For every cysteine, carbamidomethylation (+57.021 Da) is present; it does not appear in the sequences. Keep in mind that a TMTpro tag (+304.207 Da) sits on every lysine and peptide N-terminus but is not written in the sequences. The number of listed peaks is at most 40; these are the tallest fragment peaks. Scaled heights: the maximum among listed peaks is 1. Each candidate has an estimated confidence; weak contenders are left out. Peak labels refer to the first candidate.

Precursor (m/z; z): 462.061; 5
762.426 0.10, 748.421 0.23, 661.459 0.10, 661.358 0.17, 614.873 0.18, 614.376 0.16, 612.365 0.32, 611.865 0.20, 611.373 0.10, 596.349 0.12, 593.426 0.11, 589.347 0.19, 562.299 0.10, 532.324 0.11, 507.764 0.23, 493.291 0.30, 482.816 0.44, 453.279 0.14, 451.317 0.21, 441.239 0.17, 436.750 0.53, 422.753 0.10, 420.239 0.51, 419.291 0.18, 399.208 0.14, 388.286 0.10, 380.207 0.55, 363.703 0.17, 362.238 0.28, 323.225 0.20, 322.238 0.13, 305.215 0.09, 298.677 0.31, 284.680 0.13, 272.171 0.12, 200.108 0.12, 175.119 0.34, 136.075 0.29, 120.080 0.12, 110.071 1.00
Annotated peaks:
175.119 → y1 +R
399.208 → y3 +SH
200.108 → y3++
748.421 → y6 +VIH
507.764 → y8++ +HE
661.358 → y11++ +PPI
441.239 → y11+++
362.238 → b1 +G
596.349 → b3 +PH
298.677 → b3++
380.207 → b4++ +Y
436.750 → b5++ +L
493.291 → b6++ +L
110.071 → immonium H
136.075 → immonium Y
305.215 → whole tag
Hits: {"GPHYLLPPIHEVIHSHR": "99%"}
Formula: C101[13C]7H165N29[15N]2O25
Theoretical neutral mass: 2305.2768 Da
Matched intensity: 53%
Bond coverage: 9 of 16
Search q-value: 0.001
From protein: Hyaluronan and proteoglycan link protein 2 (HAPLN2, Q9GZV7)
Organism: Homo sapiens
Observed mass: 2305.269 Da
Specificity: one end was not made by the enzyme
Order not fixed by the main ion series: P2-H3, P7-I9, H10-E11, V12-H14, S15-H16

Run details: Source species: Homo sapiens. Enzyme: trypsin. Peptides were fragmented with HCD and the spectra were recorded on Orbitrap Astral.